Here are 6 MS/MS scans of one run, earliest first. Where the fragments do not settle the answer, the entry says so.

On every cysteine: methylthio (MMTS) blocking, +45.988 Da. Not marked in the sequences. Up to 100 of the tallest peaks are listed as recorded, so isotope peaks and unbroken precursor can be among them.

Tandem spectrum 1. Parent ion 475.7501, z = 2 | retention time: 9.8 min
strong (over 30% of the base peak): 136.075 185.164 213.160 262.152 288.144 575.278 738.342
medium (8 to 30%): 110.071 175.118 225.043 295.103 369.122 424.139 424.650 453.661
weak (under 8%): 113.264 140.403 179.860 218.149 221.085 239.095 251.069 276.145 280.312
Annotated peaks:
175.118,y1 +R
262.152,y2 +S
575.278,y5 +PTD
288.144,y5²⁺
738.342,y6 +Y
213.160,b2 +VI
185.164,a2
136.075,imm. Y
Peptide: VIYPTDSR (75%)
Observed mass: 949.486 Da

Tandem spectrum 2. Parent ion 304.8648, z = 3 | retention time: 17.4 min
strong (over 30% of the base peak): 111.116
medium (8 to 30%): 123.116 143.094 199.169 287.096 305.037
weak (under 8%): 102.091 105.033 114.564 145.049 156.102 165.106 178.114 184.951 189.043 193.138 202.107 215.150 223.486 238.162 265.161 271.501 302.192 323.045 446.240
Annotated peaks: no ion series assigned
Peptide: unidentified
Observed mass: 911.573 Da

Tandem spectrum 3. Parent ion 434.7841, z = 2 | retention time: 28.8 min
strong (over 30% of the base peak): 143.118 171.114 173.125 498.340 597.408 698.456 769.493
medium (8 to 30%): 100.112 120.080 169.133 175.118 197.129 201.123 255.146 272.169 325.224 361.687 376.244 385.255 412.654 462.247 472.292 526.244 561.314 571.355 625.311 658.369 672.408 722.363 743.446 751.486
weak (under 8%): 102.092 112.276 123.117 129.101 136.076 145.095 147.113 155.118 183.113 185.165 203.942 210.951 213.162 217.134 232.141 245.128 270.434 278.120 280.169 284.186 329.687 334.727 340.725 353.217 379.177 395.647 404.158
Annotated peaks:
175.118,y1 +R
272.169,y2 +P
385.255,y3 +L
498.340,y4 +L
597.408,b6
255.146,y2-NH3
353.217,b4-H2O
Peptide: TGLVLLPR (60%)
Observed mass: 867.554 Da
Likely co-fragmented peptide: FPVFM(ox)GR [z=2] - y2 232.141, b2 245.128, y3 379.177, y4 526.244, y5 625.311, y6 722.363

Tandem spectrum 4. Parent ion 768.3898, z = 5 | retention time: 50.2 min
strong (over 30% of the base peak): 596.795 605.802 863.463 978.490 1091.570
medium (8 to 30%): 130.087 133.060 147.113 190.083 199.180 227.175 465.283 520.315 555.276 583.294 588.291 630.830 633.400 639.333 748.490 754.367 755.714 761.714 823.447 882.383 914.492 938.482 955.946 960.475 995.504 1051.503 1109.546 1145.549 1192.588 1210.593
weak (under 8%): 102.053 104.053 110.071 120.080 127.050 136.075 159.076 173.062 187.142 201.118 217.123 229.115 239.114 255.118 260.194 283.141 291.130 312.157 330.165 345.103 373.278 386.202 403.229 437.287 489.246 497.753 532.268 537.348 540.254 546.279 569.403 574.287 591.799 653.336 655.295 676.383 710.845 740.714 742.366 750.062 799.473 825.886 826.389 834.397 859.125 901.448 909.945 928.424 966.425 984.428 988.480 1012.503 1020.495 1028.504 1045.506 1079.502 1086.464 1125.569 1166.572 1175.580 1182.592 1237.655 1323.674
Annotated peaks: no ion series assigned
Peptide: none found
Observed mass: 3836.913 Da
Part of the spectrum fits: IITHPNFNGNTLDNDIM(ox)LIK [z=3] - y1 147.113, b2 227.175, y2 260.194, y3 373.278, b4 465.283, y4 520.315, y5 633.400, b7 823.447

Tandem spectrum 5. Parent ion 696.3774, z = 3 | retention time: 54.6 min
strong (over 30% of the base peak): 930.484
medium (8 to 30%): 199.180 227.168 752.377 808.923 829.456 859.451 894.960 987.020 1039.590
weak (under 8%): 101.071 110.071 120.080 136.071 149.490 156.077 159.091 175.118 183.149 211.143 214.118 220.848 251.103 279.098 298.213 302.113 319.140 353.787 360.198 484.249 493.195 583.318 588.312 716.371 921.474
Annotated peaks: no ion series assigned
Peptide: not identified
Observed mass: 2086.110 Da

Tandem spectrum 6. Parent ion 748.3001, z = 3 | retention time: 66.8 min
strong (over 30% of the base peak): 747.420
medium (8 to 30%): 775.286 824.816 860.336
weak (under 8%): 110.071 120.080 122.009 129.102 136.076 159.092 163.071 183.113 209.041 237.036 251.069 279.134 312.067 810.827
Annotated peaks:
163.071,y2 +SG
312.067,y3 +C
775.286,b12²⁺
824.816,b13²⁺ +V
860.336,b14²⁺ +A
209.041,internal CS-CO
237.036,internal CS
110.071,imm. H
120.080,imm. F
159.092,imm. W
Peptide: FWGFHDCTHQEDVAVICSG (90%)
Cleavages seen: 5 of 18
Protein's organism: Homo sapiens
Observed mass: 2241.878 Da

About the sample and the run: The sample originates from Homo sapiens. The study tests whether human amniotic fluid glycoproteins bind the macrophage galactose-type C-type lectin (MGL, CLEC10A), a possible immunoregulatory route during pregnancy. Amniotic fluid proteins were isolated by MGL pull-down and by the GalNAc-binding lectins WFL and VVL, and identified by LC-MS/MS. MGL-isolated proteins were also separated by gel into fractions. Experimental condition: material: amniotic fluid. The proteins had been digested by trypsin. Note that the instrument was Orbitrap Exploris 480.